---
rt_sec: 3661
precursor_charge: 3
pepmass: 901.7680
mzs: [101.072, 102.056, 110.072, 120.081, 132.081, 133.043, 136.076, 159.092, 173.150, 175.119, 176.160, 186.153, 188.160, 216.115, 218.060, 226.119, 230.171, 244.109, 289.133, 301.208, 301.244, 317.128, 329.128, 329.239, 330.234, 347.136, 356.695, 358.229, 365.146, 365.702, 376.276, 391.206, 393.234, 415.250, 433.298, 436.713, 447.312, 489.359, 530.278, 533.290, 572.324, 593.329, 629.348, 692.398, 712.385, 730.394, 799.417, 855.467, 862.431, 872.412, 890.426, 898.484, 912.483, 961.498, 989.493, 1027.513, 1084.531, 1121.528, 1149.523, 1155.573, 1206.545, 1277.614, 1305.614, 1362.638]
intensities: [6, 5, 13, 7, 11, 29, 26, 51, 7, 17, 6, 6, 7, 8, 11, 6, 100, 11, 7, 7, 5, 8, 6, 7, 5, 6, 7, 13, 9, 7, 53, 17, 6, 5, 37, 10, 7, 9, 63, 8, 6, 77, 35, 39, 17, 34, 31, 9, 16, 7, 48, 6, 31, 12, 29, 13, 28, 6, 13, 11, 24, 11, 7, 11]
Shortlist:
- (+229.16)-QGDVTC(+57.02)VC(+57.02)GVGWAGDGYVC(+57.02)GK(+229.16) | 0.99
Modified residues: a TMT 6/10/11-plex tag on the N-terminus, carbamidomethylation on C6, carbamidomethylation on C8, carbamidomethylation on C19 and a TMT 6/10/11-plex tag on K21 | Chemical formula: C109[13C]8H181N29[15N]2O36S3 | Mass error: +6.1 ppm | Bond coverage: 20 of 20 | Precursor neutral mass: 2702.282 Da
Peak labels: 230.171 is tag ion, 593.329 is y3, 530.278 is b3, 376.276 is y1, 159.092 is immonium W, 890.426 is b6, 692.398 is y4, 433.298 is y2, 629.348 is b4, 730.394 is b5, 912.483 is y6, 133.043 is immonium C(cam), 989.493 is b7, 1084.531 is y8, 136.076 is immonium Y, 1206.545 is b9, 712.385 is b5-H2O, 862.431 is a6, 1149.523 is b8, 358.229 is b1, 1027.513 is y7, 961.498 is a7, 244.109 is int GW, 218.060 is int C(+57.02)G, 1155.573 is y9, 1362.638 is b11, 1277.614 is a10, 855.467 is y5, 216.115 is int GW-CO, 317.128 is int VC(+57.02)G, 1305.614 is b10, 872.412 is b6-H2O, 101.072 is immonium Q, 1121.528 is a8, 415.250 is b2, 330.234 is a1

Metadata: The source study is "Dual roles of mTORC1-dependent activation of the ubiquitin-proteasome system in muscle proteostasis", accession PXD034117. Material from Mus musculus was analysed. Conditions of this sample: material: skeletal muscle. The peptides result from digestion with trypsin. Instrument: Q Exactive HF.